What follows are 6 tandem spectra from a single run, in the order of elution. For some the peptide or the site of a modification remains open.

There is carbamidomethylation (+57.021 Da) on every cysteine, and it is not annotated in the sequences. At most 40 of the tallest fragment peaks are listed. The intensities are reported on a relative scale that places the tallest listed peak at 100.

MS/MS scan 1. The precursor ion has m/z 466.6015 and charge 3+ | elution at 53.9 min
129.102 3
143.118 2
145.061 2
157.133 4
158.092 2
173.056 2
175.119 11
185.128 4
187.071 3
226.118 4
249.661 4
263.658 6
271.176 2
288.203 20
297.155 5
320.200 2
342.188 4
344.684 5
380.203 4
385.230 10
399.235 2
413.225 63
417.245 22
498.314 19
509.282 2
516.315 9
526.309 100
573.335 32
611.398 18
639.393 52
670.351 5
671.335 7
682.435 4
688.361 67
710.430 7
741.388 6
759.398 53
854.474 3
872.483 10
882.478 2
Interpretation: RANALLAN[Deamidated]GVELR 99%
Intensity explained: 97%; Bonds covered: 10 of 12
Annotation: 526.309 is b5, 688.361 is y6, 413.225 is b4, 759.398 is y7, 639.393 is b6, 573.335 is y5, 417.245 is y3, 288.203 is y2, 498.314 is a5, 611.398 is a6, 175.119 is y1, 385.230 is a4, 872.483 is y8, 516.315 is y4, 710.430 is b7, 671.335 is y6-NH3, 741.388 is y7-H2O, 263.658 is b5++, 344.684 is y6++, 670.351 is y6-H2O, 157.133 is internal-AL-CO, 342.188 is b3, 682.435 is a7, 380.203 is y7++, 185.128 is internal-AL, 854.474 is y8-H2O, 187.071 is internal-AN[Deamidated], 158.092 is y1-NH3, 320.200 is b6++, 271.176 is y2-NH3, 882.478 is b9, 399.235 is y3-H2O, 173.056 is internal-N[Deamidated]G, 145.061 is internal-N[Deamidated]G-CO, 509.282 is b5-NH3

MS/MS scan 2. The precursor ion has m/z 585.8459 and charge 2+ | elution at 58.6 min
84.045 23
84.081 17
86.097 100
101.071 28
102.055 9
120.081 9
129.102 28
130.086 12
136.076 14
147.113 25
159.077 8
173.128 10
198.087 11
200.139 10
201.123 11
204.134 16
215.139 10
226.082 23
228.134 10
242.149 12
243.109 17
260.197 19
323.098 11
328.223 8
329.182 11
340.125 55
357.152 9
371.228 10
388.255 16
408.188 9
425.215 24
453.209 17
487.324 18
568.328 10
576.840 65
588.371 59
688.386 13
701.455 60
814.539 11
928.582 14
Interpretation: QNNLLTVQLK 99%
Intensity explained: 84%; Bonds covered: 8 of 9
Annotation: 86.097 is immonium L/I, 576.840 is precursor-H2O++, 701.455 is y6, 588.371 is y5, 340.125 is b3-NH3, 129.102 is y1-H2O, 101.071 is a1, 147.113 is y1, 84.045 is immonium Q-NH3, 226.082 is b2-NH3, 260.197 is y2, 487.324 is y4, 453.209 is b4-NH3, 84.081 is immonium K-NH3, 243.109 is b2, 388.255 is y3, 928.582 is y8, 130.086 is y1-NH3, 242.149 is internal-QL, 201.123 is internal-TV, 814.539 is y7, 329.182 is internal-TVQ, 228.134 is internal-NL, 200.139 is internal-NL-CO, 215.139 is internal-LT, 371.228 is y3-NH3, 173.128 is internal-TV-CO, 357.152 is b3, 328.223 is internal-LLT

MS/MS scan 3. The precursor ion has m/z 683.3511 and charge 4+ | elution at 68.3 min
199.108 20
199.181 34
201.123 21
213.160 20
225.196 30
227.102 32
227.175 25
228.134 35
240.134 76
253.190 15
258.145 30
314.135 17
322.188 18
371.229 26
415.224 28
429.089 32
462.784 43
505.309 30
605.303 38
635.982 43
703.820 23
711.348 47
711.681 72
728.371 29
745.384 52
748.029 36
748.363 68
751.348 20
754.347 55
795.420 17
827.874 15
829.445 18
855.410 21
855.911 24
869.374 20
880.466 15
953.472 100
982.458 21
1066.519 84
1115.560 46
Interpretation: GTVIVQPEPVLNEDKDDFKGPEFR picked at isotope +1 85% or another sequence or form 15%
Intensity explained: 43%; Bonds covered: 8 of 23
Annotation: 953.472 is y16++, 1066.519 is y18++, 240.134 is b3-H2O, 711.681 is y18+++ iso1, 711.348 is y18+++, 635.982 is y16+++, 605.303 is y5, 258.145 is b3, 371.229 is b4, 855.911 is y14++ iso1, 855.410 is y14++, 322.188 is y2, 880.466 is y7

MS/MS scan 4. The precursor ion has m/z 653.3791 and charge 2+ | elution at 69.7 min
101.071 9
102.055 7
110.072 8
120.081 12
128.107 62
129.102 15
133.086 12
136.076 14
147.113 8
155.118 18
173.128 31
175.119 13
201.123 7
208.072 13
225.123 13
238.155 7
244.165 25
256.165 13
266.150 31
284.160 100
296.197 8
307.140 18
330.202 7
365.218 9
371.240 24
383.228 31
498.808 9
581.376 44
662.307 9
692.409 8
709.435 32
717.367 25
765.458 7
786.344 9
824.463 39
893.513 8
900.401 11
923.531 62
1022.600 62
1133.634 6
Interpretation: [Acetyl]-LQVVDQPLPVR 99%
Intensity explained: 64%; Bonds covered: 7 of 10
Annotation: 284.160 is b2, 128.107 is a1, 1022.600 is y9, 923.531 is y8, 581.376 is y5, 824.463 is y7, 709.435 is y6, 383.228 is b3, 266.150 is b2-H2O, 371.240 is y3, 175.119 is y1, 256.165 is a2, 365.218 is b3-H2O, 101.071 is immonium Q, 692.409 is y6-NH3, 1133.634 is y10-NH3

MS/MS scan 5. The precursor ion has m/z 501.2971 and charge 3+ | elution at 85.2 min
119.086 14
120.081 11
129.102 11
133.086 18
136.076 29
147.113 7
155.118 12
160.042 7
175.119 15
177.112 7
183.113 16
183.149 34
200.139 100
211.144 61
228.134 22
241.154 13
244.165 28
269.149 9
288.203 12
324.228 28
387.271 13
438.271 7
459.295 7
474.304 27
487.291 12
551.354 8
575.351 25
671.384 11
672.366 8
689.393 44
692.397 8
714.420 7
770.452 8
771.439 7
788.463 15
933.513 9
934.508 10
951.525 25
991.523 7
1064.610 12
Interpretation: NLPLIYVNTSVIR 99%
Intensity explained: 76%; Bonds covered: 10 of 12
Annotation: 200.139 is a2, 211.144 is internal-LP, 689.393 is y6, 183.149 is internal-LP-CO, 136.076 is immonium Y, 324.228 is internal-LPL, 474.304 is y4, 951.525 is y8, 575.351 is y5, 228.134 is b2, 788.463 is y7, 175.119 is y1, 387.271 is y3, 1064.610 is y9, 288.203 is y2, 487.291 is internal-PLIY, 671.384 is y6-H2O, 934.508 is y8-H2O iso1, 933.513 is y8-H2O, 551.354 is b5, 770.452 is y7-H2O, 672.366 is y6-NH3, 771.439 is y7-NH3, 438.271 is b4, 714.420 is b6

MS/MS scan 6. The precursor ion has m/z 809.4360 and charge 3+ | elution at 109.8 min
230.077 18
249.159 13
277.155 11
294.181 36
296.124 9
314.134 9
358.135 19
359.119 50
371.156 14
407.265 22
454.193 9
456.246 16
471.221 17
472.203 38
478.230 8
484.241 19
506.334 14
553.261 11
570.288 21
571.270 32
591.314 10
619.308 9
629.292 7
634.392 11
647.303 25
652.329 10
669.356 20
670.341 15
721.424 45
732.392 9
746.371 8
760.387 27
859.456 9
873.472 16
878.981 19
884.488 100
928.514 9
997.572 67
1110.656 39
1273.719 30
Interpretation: DNQ[Deamidated]LVVPSEGLYLIYSQVLFK 80% or DN[Deamidated]QLVVPSEGLYLIYSQVLFK 15%
Annotation for the first candidate: 884.488 is y7, 997.572 is y8, 359.119 is b3, 721.424 is y6, 1110.656 is y9, 472.203 is b4, 294.181 is y2, 571.270 is b5, 1273.719 is y10, 647.303 is internal-PSEGLY, 407.265 is y3, 484.241 is internal-PSEGL, 878.981 is y15++, 230.077 is b2, 456.246 is internal-NQ[Deamidated]LV, 670.341 is b6, 506.334 is y4, 371.156 is internal-PSEG, 553.261 is b5-H2O, 277.155 is y2-NH3, 634.392 is y5, 652.329 is b6-H2O, 928.514 is y16++, 454.193 is b4-H2O, 296.124 is internal-PSE-H2O, 314.134 is internal-PSE, 478.230 is internal-YSQV

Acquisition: The sample originates from Homo sapiens. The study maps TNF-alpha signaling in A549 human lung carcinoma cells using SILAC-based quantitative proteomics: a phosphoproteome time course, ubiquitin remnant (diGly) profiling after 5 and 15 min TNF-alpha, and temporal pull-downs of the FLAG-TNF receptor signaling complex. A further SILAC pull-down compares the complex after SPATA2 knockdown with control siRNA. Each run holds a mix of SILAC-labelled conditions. SILAC-labelled A549 cells stimulated with TNF-alpha; tryptic digests enriched for phosphopeptides (TiO2) or diGly peptides (anti-K-GG, SCX fractions); FLAG-TNF receptor complex pull-downs separated by SDS-PAGE with in-gel digestion; LC-MS/MS on Q Exactive. Conditions of this sample: strain: A549; material: cells; treatment: TNF-alpha; extract: FLAG-TNF receptor complex pull-down, in-gel digestion; method: SILAC labelling; fraction: 1. Protein cleavage by trypsin. How were the ions fragmented? By HCD.